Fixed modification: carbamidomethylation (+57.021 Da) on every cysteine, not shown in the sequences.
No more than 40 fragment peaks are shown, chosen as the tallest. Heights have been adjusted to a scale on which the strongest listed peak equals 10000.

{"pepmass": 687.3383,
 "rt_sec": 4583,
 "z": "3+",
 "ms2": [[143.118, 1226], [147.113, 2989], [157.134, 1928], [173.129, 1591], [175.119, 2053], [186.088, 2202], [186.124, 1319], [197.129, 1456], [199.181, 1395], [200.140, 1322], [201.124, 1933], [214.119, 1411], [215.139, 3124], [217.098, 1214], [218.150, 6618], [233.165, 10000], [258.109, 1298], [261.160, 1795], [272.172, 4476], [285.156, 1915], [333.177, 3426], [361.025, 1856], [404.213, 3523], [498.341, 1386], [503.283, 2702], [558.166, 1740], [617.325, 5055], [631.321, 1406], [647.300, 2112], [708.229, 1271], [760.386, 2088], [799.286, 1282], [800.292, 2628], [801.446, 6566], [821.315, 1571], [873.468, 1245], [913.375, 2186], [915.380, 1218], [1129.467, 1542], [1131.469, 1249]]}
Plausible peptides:
1. FIENLEIFSLLANVADAK and an iron(III) ion in place of three protons (+52.911 Da), position not fixed by the fragments (prob. 90%)
Species: Acetivibrio thermocellus
Measured neutral mass: 2058.993 Da
Fragment matches: y1 at 147.11; int AN at 186.09; int NV-CO at 186.12; y2-H2O at 200.14; y2-NH3 at 201.12; int NV at 214.12; y2 at 218.15; a2 at 233.17; int ADA at 258.11; b2 at 261.16; int ANV at 285.16; y3 at 333.18; y4 at 404.21; y5 at 503.28; b5 at 617.33; b6 at 799.29; y8 at 801.45

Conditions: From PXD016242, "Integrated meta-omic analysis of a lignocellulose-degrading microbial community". Recorded for this sample: organism: SEM1b microbial consortium (Ruminiclostridium thermocellum, Coprothermobacter proteolyticus, Methanothermobacter thermautotrophicus and others); material: cells from culture; medium: spruce cellulose medium; time: 23 h. Digest: trypsin. Acquisition: HCD on Q Exactive.